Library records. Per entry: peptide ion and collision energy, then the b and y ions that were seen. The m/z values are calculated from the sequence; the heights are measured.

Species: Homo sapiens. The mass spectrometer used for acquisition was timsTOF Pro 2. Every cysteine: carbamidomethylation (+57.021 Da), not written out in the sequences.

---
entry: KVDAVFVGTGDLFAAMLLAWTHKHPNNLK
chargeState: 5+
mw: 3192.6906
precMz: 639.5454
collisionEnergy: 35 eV
m_z: [374.240, 414.235, 488.283, 513.303, 585.336, 660.372, 673.360, 722.394, 729.902, 759.440, 786.444, 816.461, 850.489, 851.964, 887.483, 923.001, 925.000, 974.531, 996.535, 1053.558, 1088.596, 1089.557]
height: [278, 415, 268, 576, 415, 1000, 419, 302, 293, 293, 415, 283, 346, 639, 88, 395, 561, 112, 371, 332, 254, 273]
ion: ["y3", "b4", "y4", "b5", "y5", "b6", "y11++", "y6", "y12++", "b7", "y13++", "b8", "y7", "y14++", "y15++", "y16++", "b18++", "b10", "y17++", "b20++", "y9", "b11"]

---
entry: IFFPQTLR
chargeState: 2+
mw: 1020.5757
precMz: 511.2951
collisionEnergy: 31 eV
m_z: [288.203, 389.251, 517.309, 614.362, 761.430]
height: [670, 907, 1000, 505, 495]
ion: ["y2", "y3", "y4", "y5", "y6"]

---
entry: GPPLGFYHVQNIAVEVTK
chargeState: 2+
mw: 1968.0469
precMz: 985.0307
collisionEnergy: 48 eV
m_z: [252.134, 422.240, 476.271, 569.308, 575.340, 646.377, 732.372, 869.430, 1001.563, 1096.557, 1210.600, 1237.690, 1323.684, 1394.722, 1604.843]
height: [1000, 756, 739, 530, 748, 687, 609, 409, 678, 487, 356, 96, 513, 383, 96]
ion: ["b3", "b5", "y4", "b6", "y5", "y6", "b7", "b8", "y9", "b10", "b11", "y11", "b12", "b13", "y14"]

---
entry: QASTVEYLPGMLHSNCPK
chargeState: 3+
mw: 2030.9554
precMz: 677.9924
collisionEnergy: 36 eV
m_z: [404.196, 570.768, 605.271, 627.310, 742.330, 855.414, 1043.476, 1140.529]
height: [662, 885, 292, 577, 569, 1000, 461, 446]
ion: ["y3", "y10++", "y5", "y11++", "y6", "y7", "y9", "y10"]

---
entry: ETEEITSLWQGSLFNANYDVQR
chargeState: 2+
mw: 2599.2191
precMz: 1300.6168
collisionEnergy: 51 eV
m_z: [303.178, 402.246, 489.183, 517.273, 602.267, 680.336, 703.314, 790.346, 794.379, 865.416, 903.431, 979.459, 1089.510, 1126.528, 1217.568, 1239.612, 1274.590, 1326.644, 1361.622, 1383.665, 1474.706, 1511.724, 1697.803]
height: [815, 438, 562, 392, 577, 623, 869, 762, 531, 385, 546, 454, 231, 1000, 338, 454, 584, 192, 292, 431, 646, 138, 92]
ion: ["y2", "y3", "b4", "y4", "b5", "y5", "b6", "b7", "y6", "y7", "b8", "y8", "b9", "y9", "b10", "y10", "b11", "y11", "b12", "y12", "b13", "y13", "y14"]

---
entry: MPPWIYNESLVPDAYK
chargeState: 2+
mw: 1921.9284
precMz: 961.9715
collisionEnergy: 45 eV
m_z: [310.176, 326.153, 593.293, 625.317, 692.361, 892.477, 1031.466, 1135.563, 1231.582, 1411.710]
height: [89, 762, 1000, 673, 228, 673, 515, 218, 614, 287]
ion: ["y2", "b3", "y5", "b5", "y6", "y8", "b8", "y10", "b10", "y12"]

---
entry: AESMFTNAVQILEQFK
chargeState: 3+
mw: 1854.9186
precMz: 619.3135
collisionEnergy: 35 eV
m_z: [294.181, 664.366, 777.451, 905.509, 1004.578, 1079.483, 1189.658]
height: [789, 1000, 562, 500, 173, 336, 207]
ion: ["y2", "y5", "y6", "y7", "y8", "b10", "y10"]

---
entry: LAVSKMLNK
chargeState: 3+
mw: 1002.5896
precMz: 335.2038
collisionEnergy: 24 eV
m_z: [317.191, 360.707, 371.229, 410.241, 445.760, 499.324, 633.375, 720.407]
height: [436, 377, 223, 472, 417, 190, 364, 1000]
ion: ["y5++", "y6++", "b4", "y7++", "y8++", "b5", "y5", "y6"]

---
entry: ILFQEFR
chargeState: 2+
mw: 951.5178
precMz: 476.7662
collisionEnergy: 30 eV
m_z: [322.187, 374.244, 451.230, 579.289, 726.357, 839.441]
height: [344, 137, 163, 1000, 979, 847]
ion: ["y2", "b3", "y3", "y4", "y5", "y6"]

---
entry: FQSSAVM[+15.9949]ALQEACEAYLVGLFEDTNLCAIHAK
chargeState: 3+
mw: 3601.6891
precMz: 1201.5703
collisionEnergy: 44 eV
m_z: [276.134, 355.209, 363.166, 521.235, 620.304, 699.361, 709.840, 767.339, 794.893, 812.445, 838.376, 844.427, 900.969, 951.460, 1018.020, 1079.519, 1198.075, 1271.605, 1279.599, 1326.625, 1418.673, 1418.686, 1588.779, 1664.288]
height: [422, 797, 703, 547, 1000, 414, 578, 367, 680, 328, 531, 922, 812, 586, 672, 141, 789, 430, 484, 695, 234, 289, 164, 977]
ion: ["b2", "y3", "b3", "b5", "b6", "y6", "y12++", "b7", "y14++", "y7", "b8", "y15++", "y16++", "b9", "y18++", "b10", "y21++", "y11", "b12", "y23++", "y12", "y25++", "y14", "y30++"]

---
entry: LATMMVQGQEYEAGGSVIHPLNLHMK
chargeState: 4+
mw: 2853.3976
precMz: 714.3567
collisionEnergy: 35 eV
m_z: [286.176, 415.212, 417.217, 528.296, 548.257, 551.813, 642.339, 647.326, 673.374, 701.885, 737.403, 755.423, 775.384, 801.925, 832.406, 852.476, 883.456, 947.978, 960.464, 989.535, 1001.972, 1012.007, 1040.518, 1089.507, 1102.619, 1104.547, 1219.601, 1252.570, 1288.719, 1354.653, 1473.799]
height: [575, 356, 486, 363, 452, 596, 616, 384, 719, 986, 870, 466, 788, 1000, 466, 801, 452, 685, 521, 891, 62, 616, 863, 541, 322, 609, 349, 137, 568, 62, 349]
ion: ["b3", "y3", "b4", "y4", "b5", "y9++", "y5", "b6", "y12++", "y13++", "y14++", "y6", "b7", "y15++", "b8", "y7", "y16++", "y17++", "b9", "y8", "b19++", "y18++", "y19++", "b10", "y9", "y20++", "y22++", "b11", "y11", "b25++", "y14"]

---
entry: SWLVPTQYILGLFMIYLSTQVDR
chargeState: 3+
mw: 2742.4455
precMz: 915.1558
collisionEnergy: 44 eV
m_z: [387.203, 389.214, 618.321, 818.437, 975.493, 981.500, 1088.578, 1371.767]
height: [742, 1000, 607, 820, 562, 753, 112, 674]
ion: ["b3", "y3", "y5", "y7", "b8", "y8", "b9", "b12"]